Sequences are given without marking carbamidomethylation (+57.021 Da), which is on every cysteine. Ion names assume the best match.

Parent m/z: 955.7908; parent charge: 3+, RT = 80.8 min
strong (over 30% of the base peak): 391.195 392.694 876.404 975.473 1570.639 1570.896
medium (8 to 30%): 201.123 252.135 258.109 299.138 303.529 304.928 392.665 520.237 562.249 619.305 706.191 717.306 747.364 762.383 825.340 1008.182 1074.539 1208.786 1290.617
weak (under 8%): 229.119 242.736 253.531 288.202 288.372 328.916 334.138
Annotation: 201.123: a2, 229.119: b2, 258.109: int. EQ, 334.138: int. FGE, 391.195: y3, 520.237: y4, 562.249: b5, 619.305: y5, 747.364: y6, 876.404: y7, 975.473: y8, 1074.539: y9, 1290.617: y11
Ranking:
  EVFGETLGQVEADAESEVVEQVESER (probable, 90%)
PTMs: none; Calculated mass: 2864.3200 Da; Backbone bonds with an ion: 10 of 25; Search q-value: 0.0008; Neutral mass: 2864.351 Da; Residues the ladder does not order: E1-V2, F3-E5, T6-E15, S16-E17, S24-R26

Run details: Sample species: Schistosoma mansoni. Conditions of this sample: material: esophageal fragment; time: adult, 45 days after mouse infection. The proteins had been digested by trypsin.